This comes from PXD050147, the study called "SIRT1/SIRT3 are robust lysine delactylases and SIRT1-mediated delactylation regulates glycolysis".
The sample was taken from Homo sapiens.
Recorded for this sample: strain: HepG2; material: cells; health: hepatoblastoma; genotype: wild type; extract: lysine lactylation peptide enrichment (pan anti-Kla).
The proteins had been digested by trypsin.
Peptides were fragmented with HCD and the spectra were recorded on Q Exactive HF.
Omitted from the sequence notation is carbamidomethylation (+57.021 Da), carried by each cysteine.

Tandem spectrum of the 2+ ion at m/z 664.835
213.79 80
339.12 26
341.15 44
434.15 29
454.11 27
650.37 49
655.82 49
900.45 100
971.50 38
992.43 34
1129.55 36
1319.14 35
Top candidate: QASAASYFQK[+72.0211]R
Estimated probability: 0.40
Alternatives: something unlisted (0.60)
Neutral mass: 1327.655 Da
Ions assigned:
213.79 80 ?
339.12 26 ?
341.15 44 b4-NH3
434.15 29 ?
454.11 27 ?
650.37 49 y4
655.82 49 parent-H2O²⁺
900.45 100 y6
971.50 38 y7
992.43 34 ?
1129.55 36 y9
1319.14 35 ?